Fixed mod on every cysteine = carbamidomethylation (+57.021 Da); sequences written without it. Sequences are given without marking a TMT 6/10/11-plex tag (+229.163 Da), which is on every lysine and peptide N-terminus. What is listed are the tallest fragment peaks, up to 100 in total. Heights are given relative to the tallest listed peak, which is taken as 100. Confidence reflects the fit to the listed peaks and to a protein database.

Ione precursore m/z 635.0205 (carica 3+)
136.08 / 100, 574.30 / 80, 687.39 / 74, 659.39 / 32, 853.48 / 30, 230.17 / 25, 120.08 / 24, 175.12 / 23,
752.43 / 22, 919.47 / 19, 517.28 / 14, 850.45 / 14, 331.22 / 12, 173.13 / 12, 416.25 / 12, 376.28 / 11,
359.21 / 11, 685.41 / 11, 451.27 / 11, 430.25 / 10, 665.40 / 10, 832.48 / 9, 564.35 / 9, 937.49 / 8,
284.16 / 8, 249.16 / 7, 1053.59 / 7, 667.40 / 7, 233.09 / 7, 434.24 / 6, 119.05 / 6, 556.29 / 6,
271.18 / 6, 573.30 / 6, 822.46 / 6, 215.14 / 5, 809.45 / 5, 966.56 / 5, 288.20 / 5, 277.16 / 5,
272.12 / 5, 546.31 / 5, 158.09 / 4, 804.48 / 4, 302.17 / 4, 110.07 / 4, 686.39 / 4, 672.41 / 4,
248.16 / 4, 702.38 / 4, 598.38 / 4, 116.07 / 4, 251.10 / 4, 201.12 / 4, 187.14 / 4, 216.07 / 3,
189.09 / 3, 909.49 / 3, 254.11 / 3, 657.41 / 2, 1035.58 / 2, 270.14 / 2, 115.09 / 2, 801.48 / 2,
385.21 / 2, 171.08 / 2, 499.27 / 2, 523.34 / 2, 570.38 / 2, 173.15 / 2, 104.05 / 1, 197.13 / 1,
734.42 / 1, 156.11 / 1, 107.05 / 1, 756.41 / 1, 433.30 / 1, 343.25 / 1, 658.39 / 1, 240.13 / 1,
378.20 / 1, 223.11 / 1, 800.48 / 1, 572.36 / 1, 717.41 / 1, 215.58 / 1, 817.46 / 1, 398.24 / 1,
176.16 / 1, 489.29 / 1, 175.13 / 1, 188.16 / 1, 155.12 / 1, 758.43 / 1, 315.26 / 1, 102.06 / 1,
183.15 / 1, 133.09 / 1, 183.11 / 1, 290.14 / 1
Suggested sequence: EASGLYSLTSTLYLR [secure, 99%]
Modified residues: only the fixed ones
Calculated monoisotopic mass: 1902.0301 Da
Explained intensity: 79%
Bond coverage: 14 of 14
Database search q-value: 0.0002
Protein: Basal cell adhesion molecule (Bcam, Q9R069)
Position in protein: 204-218
Order not shown by the fragments: none
Explained peaks: 175.12 = y1; 288.20 = y2; 451.27 = y3; 564.35 = y4; 665.40 = y5; 752.43 = y6; 853.48 = y7; 966.56 = y8; 1053.59 = y9; 359.21 = b1; 430.25 = b2; 517.28 = b3; 574.30 = b4; 687.39 = b5; 850.45 = b6; 937.49 = b7; 158.09 = y1-NH3; 271.18 = y2-NH3; 434.24 = y3-NH3; 734.42 = y6-H2O; 1035.58 = y9-H2O; 499.27 = b3-H2O; 556.29 = b4-H2O; 919.47 = b7-H2O; 331.22 = a1; 489.29 = a3; 546.31 = a4; 659.39 = a5; 822.46 = a6; 909.49 = a7; 171.08 = int TS-H2O; 173.13 = int SL-CO; 183.11 = int SL-H2O; 187.14 = int LT-CO; 189.09 = int TS; 197.13 = int LT-H2O; 201.12 = int SL; 215.14 = int LT; 223.11 = int YS-CO; 233.09 = int YS-H2O; 249.16 = int LY-CO; 251.10 = int YS; 272.12 = int TST-H2O; 277.16 = int LY; 284.16 = int SLT-H2O; 290.14 = int TST; 302.17 = int SLT; 378.20 = int TLY; 102.06 = E immonium; 136.08 = Y immonium; 230.17 = tag ion

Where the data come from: Species: Mus musculus. Conditions of this sample: material: skeletal muscle. enzyme=trypsin. The mass spectrometer was Q Exactive HF.